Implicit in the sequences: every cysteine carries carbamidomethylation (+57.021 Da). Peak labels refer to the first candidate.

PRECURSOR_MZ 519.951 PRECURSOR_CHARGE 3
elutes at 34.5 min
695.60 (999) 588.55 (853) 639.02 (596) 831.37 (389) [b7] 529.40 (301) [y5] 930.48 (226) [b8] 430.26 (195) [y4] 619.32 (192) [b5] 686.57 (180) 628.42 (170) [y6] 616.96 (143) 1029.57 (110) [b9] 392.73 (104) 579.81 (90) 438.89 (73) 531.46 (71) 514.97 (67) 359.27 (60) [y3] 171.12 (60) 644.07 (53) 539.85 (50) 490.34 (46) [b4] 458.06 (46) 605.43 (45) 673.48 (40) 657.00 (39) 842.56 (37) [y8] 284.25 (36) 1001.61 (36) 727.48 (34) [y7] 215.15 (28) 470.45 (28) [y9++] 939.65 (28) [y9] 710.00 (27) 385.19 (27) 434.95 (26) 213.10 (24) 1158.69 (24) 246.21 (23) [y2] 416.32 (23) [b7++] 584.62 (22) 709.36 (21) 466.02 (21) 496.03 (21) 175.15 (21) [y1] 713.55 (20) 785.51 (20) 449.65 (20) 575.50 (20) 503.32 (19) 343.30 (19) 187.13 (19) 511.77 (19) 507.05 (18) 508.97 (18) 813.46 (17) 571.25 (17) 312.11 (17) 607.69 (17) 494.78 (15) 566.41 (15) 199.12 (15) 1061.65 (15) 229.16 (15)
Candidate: RADFEPDVVVALAR, 99%
Modifications: none
Elemental formula: C69H112N20O21
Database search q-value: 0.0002
Measured neutral mass: 1556.831 Da
Residues the ladder does not order: R1-F4

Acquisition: Sample details: run type: fraction series; organism: Candidatus Nanohaloarchaeum antarcticus with Halorubrum lacusprofundi (enrichment co-culture); material: cells (whole cell protein extract); extract: SDS-PAGE gel slice, in-gel trypsin digest; fraction: gel slice below 52 kDa. Digestion protease: trypsin. Run on Orbitrap Fusion Lumos. MS2 resolution: low (0.5 m/z tolerance).